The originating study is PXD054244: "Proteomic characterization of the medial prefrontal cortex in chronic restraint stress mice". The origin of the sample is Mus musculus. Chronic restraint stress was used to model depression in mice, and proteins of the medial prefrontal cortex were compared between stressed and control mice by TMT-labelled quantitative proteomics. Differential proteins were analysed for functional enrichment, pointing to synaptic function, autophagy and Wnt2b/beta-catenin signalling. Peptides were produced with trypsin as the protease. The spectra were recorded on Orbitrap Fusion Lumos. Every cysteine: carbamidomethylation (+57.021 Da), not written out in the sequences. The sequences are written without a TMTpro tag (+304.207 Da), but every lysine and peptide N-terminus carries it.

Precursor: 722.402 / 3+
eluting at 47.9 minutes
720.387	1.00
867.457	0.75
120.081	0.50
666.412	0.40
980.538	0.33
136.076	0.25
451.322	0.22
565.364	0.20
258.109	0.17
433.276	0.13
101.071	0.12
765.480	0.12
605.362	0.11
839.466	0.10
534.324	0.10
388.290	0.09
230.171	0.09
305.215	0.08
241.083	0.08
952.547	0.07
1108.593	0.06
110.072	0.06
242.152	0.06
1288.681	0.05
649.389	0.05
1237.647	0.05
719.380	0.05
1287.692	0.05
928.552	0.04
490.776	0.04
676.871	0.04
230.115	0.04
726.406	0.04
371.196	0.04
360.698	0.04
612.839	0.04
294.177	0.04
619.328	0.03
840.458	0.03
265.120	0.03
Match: QTADFLQEYVTNK [firm, 99%]
Modifications: only the fixed ones | Calculated monoisotopic mass: 2164.1661 Da | Intensity explained: 86% | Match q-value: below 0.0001 | Protein match: A-kinase anchor protein 8-like (Akap8l, Q9R0L7) | Taxon: Mus musculus | Measured neutral mass: 2164.184 Da
Peak labels: y1 = 451.322; y2 = 565.364; y3 = 666.412; y4 = 765.480; y5 = 928.552; b1 = 433.276; b2 = 534.324; b3 = 605.362; b4 = 720.387; b5 = 867.457; b6 = 980.538; b7 = 1108.593; b8 = 1237.647; y3-NH3 = 649.389; a5 = 839.466; a6 = 952.547; int(QE-CO) = 230.115; int(LQ) = 242.152; int(QE) = 258.109; int(LQE) = 371.196; imm(Q) = 101.071; imm(F) = 120.081; imm(Y) = 136.076; whole tag = 305.215